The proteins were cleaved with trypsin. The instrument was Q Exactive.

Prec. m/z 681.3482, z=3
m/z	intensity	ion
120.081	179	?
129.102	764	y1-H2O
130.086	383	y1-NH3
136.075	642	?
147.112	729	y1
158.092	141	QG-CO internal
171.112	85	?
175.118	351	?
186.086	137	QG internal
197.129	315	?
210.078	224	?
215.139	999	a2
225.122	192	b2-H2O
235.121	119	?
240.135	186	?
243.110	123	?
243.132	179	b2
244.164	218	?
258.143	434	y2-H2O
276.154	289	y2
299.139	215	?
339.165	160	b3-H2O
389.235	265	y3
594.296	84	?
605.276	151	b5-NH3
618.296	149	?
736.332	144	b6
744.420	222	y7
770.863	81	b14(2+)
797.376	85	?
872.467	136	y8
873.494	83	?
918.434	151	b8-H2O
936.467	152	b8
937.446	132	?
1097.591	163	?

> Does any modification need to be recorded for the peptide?
Negative.

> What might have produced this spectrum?
EINQHNISPHQGNAILEK
Reliability: 0.99
Alternatives: none

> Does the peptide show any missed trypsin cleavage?
There are none.

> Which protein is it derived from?
Sodium/hydrogen exchanger 9 (Slc9a9, D4A7H1), residues 109 to 126 (other genes whose proteins hold it: 1).

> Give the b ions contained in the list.
b2, b6, b8 and b14.